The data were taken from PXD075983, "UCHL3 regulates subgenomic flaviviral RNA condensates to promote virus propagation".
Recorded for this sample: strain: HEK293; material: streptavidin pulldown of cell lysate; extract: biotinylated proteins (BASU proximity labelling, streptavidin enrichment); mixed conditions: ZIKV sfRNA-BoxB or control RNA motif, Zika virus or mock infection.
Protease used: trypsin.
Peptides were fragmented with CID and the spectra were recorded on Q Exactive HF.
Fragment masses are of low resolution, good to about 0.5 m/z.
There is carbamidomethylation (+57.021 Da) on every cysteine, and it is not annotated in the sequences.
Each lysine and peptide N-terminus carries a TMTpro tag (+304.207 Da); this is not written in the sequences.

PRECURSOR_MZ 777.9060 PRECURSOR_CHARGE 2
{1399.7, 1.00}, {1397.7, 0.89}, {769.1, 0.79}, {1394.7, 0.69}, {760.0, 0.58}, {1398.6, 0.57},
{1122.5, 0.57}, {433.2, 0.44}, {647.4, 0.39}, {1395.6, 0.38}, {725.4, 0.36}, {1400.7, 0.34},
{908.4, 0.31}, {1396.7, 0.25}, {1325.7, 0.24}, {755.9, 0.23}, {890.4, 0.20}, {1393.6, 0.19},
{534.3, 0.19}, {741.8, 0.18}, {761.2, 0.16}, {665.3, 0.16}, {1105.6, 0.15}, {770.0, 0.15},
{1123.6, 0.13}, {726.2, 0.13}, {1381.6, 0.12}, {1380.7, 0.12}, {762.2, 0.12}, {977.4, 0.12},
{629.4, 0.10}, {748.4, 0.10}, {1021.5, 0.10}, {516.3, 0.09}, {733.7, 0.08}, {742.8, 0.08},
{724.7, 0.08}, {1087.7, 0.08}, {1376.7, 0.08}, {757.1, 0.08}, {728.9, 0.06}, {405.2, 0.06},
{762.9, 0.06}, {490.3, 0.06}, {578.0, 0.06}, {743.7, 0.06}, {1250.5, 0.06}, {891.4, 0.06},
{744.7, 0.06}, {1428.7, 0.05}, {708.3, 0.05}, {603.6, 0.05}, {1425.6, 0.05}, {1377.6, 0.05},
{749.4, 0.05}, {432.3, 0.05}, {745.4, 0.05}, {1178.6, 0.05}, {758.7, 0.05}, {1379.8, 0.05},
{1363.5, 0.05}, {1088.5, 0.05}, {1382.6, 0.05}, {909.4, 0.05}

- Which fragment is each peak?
  665.3 is y6 | 908.4 is y8 | 1021.5 is y9 | 1122.5 is y10 | 433.2 is b1 | 534.3 is b2 | 647.4 is b3 | 977.4 is b6 | 1105.6 is b7 | 1380.7 is b10 | 432.3 is y4-H2O | 761.2 is y7-H2O | 516.3 is b2-H2O | 629.4 is b3-H2O | 1087.7 is b7-H2O | 405.2 is a1 | 748.4 is a4 | 1178.6 is a8 | 890.4 is b5 or y8-H2O | 769.1 is parent-H2O++ | 909.4 is y8 isotope | 1123.6 is y10 isotope | 1381.6 is b10 isotope

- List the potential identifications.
  QTLENSQTSSR
Reliability: 99%
Competing matches: nothing close